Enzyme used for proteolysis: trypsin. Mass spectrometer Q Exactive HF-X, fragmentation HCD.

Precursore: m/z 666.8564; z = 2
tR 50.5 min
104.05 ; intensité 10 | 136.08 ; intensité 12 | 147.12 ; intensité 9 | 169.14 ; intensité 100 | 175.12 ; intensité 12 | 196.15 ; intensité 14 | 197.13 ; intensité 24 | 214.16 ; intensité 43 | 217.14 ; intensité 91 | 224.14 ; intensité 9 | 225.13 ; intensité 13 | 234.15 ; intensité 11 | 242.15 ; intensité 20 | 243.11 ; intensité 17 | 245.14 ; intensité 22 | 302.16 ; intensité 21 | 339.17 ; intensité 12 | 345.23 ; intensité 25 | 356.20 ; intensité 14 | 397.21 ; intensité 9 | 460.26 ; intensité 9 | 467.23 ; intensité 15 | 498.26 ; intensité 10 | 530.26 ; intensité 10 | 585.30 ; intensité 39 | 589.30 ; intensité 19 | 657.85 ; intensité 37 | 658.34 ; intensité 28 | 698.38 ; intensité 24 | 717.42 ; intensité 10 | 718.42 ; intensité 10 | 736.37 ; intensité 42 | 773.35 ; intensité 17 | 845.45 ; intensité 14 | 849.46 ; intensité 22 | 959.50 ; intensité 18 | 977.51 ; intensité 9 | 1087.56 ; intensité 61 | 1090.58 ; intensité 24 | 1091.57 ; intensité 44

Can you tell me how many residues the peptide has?
Residues: 11.

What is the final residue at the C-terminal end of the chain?
That is arginine (R).

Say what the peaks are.
y1 = 175.12, a2 = 214.16, b2-H2O = 224.14, b2-NH3 = 225.13, b2 = 242.15, b3-NH3 = 339.17, y3 = 345.23, b3 = 356.20, y4 = 460.26, b4-NH3 = 467.23, y5 = 589.30, parent-H2O++ = 657.85, parent-NH3++ = 658.34, y6 = 736.37, y7 = 849.46, y8-H2O = 959.50, y8 = 977.51, y9 = 1091.57

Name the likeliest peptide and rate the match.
{"QINQLFEDGIR": "near certain, 99%"}

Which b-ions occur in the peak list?
b2 and b3.

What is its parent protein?
Coenzyme A biosynthesis bifunctional protein CoaBC (coaBC, A0A2X0R907, Brochothrix thermosphacta), residues 135 to 145.

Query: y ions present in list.
y1, y3, y4, y5, y6, y7, y8 and y9.

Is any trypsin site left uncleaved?
Zero missed sites.